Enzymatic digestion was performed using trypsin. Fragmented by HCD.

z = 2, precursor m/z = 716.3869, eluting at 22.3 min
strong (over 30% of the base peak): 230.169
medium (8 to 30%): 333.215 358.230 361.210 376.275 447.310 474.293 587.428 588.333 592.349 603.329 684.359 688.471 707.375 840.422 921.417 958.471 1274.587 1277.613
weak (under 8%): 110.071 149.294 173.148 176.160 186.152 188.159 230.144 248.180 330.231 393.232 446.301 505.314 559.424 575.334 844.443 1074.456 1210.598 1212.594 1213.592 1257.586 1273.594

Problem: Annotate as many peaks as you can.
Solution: y1 (376.275), y2 (505.314), y3 (592.349), y4 (707.375), y6 (958.471), b1 (361.210), b2 (474.293), b3 (588.333), b5 (840.422), a1 (333.215), a2 (446.301), Imm-H (110.071), intact tag (230.169)

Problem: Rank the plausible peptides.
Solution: [TMT6plex]-MINHDSEK[TMT6plex]
How sure: confident

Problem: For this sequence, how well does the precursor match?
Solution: Theoretical m/z 716.3869; mass error -0.1 ppm.

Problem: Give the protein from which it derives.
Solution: Cullin-2 (CUL2, Q13617, Homo sapiens), residues 622 to 629 (not unique: other genes encoding it, 1).

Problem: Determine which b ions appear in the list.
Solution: b1, b2, b3 and b5.